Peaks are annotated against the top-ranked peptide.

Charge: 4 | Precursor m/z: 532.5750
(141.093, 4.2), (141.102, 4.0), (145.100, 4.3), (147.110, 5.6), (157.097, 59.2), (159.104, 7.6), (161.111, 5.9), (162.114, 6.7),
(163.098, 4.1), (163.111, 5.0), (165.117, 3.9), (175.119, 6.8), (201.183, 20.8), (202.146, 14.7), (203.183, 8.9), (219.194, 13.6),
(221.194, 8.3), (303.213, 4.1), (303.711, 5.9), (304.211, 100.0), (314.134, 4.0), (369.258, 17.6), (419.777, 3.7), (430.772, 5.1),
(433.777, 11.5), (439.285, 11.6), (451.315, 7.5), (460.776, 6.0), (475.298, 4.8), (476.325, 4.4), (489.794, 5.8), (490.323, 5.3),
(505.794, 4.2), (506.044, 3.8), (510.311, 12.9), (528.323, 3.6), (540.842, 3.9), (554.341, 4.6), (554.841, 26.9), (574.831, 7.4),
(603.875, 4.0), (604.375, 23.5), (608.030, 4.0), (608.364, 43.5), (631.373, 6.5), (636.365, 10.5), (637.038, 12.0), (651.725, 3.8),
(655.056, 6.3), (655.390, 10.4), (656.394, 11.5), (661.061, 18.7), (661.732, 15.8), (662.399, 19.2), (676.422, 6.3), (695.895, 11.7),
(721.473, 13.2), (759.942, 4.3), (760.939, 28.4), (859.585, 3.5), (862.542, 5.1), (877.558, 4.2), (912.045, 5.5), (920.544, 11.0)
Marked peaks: [(175.12, "y1+"), (304.21, "y2++"), (920.54, "y5+"), (460.78, "y5++"), (510.31, "y6++"), (574.83, "y7++"), (631.37, "y8++"), (695.90, "y9++"), (369.26, "b1++"), (433.78, "b2++"), (490.32, "b3++"), (554.84, "b4++"), (604.38, "b5++"), (760.94, "b8++"), (651.73, "b9+++"), (528.32, "precursor-NH3++++"), (314.13, "internal PTD")]
Assignment: (+304.21)-K(+304.21)ELEVPTDK(+304.21)R
Conf.: 99%
Next best: nothing close
Modified residues: an iTRAQ 8-plex tag on the N-terminus, an iTRAQ 8-plex tag on K1 and an iTRAQ 8-plex tag on K9
Formula: C73[13C]21H163N24[15N]3O27
Explained intensity: 39%
Bond coverage: 7 of 9

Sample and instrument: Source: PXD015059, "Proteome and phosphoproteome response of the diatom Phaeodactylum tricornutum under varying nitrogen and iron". Sample species: Phaeodactylum tricornutum. Sample conditions: material: cells; fraction: fraction 2. For these measurements the instrument was LTQ Orbitrap Velos.